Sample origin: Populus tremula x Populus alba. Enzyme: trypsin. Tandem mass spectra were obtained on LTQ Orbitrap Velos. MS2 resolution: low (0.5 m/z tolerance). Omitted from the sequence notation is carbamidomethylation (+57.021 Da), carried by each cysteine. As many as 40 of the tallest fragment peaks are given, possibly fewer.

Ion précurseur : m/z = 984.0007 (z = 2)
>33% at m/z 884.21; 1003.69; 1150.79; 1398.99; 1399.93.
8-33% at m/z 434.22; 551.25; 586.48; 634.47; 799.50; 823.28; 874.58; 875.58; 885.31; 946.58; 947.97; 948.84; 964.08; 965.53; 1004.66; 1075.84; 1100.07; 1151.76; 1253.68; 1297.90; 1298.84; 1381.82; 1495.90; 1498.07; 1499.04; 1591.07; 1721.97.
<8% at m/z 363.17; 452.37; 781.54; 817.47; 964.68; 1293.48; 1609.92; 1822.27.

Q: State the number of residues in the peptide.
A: 17 residues.

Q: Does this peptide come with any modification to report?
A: No reportable modification.

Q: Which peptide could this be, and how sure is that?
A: EAPTAVTFFECQNLIVK [99%]

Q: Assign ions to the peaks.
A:
  884.21 y15++
  1150.79 y9
  1398.99 y11
  1399.93 y11 13C
  1003.69 y8
  1151.76 y9 13C
  1297.90 y10
  874.58 y7
  1498.07 y12
  799.50 b8-H2O
  1721.97 b15
  1591.07 b14-H2O
  1298.84 y10 13C
  551.25 b6-H2O
  586.48 y5
  1004.66 y8 13C
  1381.82 b12
  1499.04 y12 13C
  1075.84 b10-H2O
  1253.68 b11
  1495.90 b13
  946.58 b9-H2O
  964.68 b9
  452.37 b5-H2O
  817.47 b8

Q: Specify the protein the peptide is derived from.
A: Glycolipid transfer protein domain-containing protein (POPTR_016G054800v4, A0A2K1XB67, Populus trichocarpa), residues 206 to 222 (shared; other genes: 3).

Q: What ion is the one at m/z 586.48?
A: The signal at m/z 586.48 corresponds to y5, namely the last 5 residues (NLIVK), charge 1+.

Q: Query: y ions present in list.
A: y5, y7, y8, y9, y10, y11, y12 and y15.

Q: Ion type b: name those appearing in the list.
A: b8, b9, b11, b12, b13 and b15.